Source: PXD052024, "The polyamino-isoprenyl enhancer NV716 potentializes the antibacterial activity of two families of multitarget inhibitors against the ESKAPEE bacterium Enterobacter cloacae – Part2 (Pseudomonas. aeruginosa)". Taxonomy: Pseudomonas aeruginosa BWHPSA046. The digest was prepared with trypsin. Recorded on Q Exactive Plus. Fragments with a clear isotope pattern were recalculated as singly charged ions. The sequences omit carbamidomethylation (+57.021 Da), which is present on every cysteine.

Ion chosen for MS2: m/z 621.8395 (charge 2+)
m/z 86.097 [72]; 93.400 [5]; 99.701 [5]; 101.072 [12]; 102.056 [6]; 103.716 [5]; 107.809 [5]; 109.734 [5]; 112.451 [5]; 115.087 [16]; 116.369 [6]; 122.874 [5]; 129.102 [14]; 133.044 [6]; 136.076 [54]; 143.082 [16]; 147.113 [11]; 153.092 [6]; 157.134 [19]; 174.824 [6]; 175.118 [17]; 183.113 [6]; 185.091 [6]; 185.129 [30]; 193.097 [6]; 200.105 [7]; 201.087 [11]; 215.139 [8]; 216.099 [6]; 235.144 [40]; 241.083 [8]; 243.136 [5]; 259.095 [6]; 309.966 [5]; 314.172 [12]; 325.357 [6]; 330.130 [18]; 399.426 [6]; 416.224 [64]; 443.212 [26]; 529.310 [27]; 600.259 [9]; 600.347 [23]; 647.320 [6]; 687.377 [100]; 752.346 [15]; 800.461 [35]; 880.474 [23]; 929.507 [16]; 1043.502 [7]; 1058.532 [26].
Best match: IAEELSALPSGR
Confidence in the match: 99%
Modifications: none
Formula: C53H91N15O19
Monoisotopic mass: 1241.6616 Da
Intensity explained: 59%
Bonds covered: 8 of 11
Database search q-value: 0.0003
Precursor neutral mass: 1241.664 Da
Peaks accounted for: immonium L/I (86.097), immonium E (102.056), a2 (157.134), y1 (175.118), int(PS) (185.091), b2 (185.129), int(AE) (201.087), b3 (314.172), int(AEE) (330.130), y4 (416.224), b4 (443.212), y5 (529.310), y6 (600.347), y7 (687.377), y8 (800.461), y9 (929.507), y10 (1058.532)